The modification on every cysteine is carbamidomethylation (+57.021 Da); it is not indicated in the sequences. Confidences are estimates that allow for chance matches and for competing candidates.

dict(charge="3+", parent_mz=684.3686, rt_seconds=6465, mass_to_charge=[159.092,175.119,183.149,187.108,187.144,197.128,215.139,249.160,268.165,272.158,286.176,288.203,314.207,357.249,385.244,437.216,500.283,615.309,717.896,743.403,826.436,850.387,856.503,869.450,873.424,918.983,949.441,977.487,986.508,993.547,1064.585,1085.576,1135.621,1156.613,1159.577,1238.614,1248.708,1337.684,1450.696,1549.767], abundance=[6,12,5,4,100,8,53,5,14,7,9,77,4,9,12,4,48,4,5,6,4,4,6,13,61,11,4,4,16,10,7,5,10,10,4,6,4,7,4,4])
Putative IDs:
1. TLVSTDWLAAHLKDPDLR: high, 99%
Mods: none
Formula: C92H147N25O28
Monoisotopic mass: 2050.0847 Da
Intensity explained: 65%
Cleavages seen: 12 of 17
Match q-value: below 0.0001
Source protein: 3-mercaptopyruvate sulfurtransferase (SPO3719, Q5LM45)
Neutral mass: 2050.084 Da
Order not fixed by the main ion series: T1-L2, S4-D6, H11-L12, P15-D16
Fragment matches:
| m/z | ion |
|---|---|
| 187.144 | a2 |
| 288.203 | y2 |
| 215.139 | b2 |
| 500.283 | y4 |
| 869.450 | y15++ |
| 175.119 | y1 |
| 918.983 | y16++ |
| 1135.621 | y10 |
| 993.547 | y8 |
| 197.128 | b2-H2O |
| 1064.585 | y9 |
| 743.403 | y6 |
| 159.092 | immonium W |
| 717.896 | y12++ |
| 314.207 | b3 |
| 187.108 | int. VS |
| 615.309 | y5 |
| 1248.708 | y11 |

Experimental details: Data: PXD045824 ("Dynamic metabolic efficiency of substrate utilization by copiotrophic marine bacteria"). The study's record names Alteromonas macleodii and Ruegeria pomeroyi DSS-3. Conditions of this sample: strain: DSS-3; material: cells; medium: glucose + acetate. The peptides result from digestion with trypsin. The instrument in this experiment was Orbitrap Fusion.